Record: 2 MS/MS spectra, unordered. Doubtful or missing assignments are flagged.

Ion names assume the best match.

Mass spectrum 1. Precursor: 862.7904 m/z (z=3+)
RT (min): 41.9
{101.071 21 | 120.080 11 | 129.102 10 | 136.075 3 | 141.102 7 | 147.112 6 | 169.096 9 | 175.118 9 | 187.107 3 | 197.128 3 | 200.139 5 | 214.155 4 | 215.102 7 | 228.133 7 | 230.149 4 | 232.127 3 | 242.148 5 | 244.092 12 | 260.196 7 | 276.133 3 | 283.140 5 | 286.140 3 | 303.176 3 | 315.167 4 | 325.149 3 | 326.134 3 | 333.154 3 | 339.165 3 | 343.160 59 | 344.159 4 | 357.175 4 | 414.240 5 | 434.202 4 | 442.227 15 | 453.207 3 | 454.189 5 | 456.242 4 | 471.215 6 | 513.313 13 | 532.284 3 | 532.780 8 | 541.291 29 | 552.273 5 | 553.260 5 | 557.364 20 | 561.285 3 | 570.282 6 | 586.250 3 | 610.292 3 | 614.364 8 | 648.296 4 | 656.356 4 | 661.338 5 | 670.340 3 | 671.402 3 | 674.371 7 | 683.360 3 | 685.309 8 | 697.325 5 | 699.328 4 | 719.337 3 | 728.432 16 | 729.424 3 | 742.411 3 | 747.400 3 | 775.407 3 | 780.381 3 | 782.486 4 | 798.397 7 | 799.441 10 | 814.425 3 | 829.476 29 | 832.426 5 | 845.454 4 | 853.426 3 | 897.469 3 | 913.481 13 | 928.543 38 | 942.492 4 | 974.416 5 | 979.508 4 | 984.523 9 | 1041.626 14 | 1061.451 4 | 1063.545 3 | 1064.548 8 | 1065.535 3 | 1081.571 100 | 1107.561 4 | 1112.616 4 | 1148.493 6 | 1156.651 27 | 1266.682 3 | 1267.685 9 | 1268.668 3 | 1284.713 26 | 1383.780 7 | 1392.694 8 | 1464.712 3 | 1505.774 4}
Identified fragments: -
Assignment: unidentified
Neutral mass: 2585.349 Da

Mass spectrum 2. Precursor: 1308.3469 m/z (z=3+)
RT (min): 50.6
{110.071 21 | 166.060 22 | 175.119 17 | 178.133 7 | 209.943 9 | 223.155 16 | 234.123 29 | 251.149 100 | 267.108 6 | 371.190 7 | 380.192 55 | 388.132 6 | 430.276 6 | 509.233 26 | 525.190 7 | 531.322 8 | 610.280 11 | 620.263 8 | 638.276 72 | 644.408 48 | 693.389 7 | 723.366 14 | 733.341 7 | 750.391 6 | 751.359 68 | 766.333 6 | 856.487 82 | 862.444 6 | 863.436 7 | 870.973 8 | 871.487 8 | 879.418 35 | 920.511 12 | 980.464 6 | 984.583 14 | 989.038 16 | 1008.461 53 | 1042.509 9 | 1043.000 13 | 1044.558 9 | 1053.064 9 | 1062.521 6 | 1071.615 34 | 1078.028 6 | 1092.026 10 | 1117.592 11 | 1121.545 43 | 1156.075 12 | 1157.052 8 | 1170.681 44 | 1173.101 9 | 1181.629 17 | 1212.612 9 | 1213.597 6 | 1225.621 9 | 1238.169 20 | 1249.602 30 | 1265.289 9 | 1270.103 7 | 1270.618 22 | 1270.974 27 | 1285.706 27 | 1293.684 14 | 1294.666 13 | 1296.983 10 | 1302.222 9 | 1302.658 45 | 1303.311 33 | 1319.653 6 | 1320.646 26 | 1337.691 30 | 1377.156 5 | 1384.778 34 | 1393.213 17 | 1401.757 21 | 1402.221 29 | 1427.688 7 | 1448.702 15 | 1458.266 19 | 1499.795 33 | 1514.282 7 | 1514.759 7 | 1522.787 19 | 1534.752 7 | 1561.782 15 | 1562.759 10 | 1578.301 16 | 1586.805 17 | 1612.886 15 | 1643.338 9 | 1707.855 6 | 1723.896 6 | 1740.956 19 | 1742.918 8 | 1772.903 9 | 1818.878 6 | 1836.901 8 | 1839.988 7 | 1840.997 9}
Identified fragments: -
Assignment: no peptide assigned
Neutral mass: 3922.019 Da

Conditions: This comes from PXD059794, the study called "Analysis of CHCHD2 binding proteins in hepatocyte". The material is from Mus musculus. Adenoviral human CHCHD2 overexpression in primary mouse hepatocytes; lysate precleared with protein A/G agarose, immunoprecipitated with anti-CHCHD2 or rabbit IgG, eluted in SDS loading buffer at 95°C; LC-MS/MS on Q Exactive HF. Sample conditions: material: primary hepatocytes; genotype: overexpression of human CHCHD2 (adenovirus); extract: co-immunoprecipitation eluate. Digestion protease: trypsin. Acquired on Q Exactive HF.